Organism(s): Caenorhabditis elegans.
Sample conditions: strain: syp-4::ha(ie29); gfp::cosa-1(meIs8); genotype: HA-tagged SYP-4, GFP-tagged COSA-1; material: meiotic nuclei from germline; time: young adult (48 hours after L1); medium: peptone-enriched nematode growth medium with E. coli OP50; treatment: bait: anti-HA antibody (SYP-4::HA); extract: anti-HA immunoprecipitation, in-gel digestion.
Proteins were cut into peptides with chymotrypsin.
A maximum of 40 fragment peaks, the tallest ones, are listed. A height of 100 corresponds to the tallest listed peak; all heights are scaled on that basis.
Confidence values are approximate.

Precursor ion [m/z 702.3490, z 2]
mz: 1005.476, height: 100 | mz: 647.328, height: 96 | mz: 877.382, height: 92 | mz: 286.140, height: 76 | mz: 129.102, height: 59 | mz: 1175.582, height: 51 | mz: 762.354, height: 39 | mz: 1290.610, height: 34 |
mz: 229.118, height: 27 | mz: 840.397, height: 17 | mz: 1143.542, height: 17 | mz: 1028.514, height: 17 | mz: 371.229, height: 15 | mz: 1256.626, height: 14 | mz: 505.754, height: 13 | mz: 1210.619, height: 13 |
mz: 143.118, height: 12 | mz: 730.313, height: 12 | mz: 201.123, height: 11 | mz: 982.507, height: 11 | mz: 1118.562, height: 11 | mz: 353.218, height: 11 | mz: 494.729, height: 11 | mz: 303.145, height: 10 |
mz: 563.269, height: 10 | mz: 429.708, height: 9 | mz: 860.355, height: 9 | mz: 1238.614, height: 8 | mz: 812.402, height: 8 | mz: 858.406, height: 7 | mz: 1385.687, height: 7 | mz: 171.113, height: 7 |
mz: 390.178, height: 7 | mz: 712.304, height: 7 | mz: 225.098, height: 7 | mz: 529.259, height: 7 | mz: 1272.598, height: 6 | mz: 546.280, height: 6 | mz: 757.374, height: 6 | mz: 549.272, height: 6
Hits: {"IDGLKDDTRSHF": "99%"}
Modifications: none
Elemental formula: C60H94N18O21
Monoisotopic mass: 1402.6841 Da
Mass error: -0.5 ppm
Backbone bonds with an ion: 11 of 11
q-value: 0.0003
Peak labels: 143.12 is int(GL-28), 171.11 is int(GL), 201.12 is a2, 225.10 is int(SH), 229.12 is b2, 286.14 is b3, 303.15 is y2, 390.18 is y3, 494.73 is y8-17^2, 546.28 is y4, 647.33 is y5, 757.37 is b7, 762.35 is y6, 860.36 is y7-17, 877.38 is y7, 1005.48 is y8, 1118.56 is y9, 1175.58 is y10, 1210.62 is a11, 1238.61 is b11, 1272.60 is y11-18, 1290.61 is y11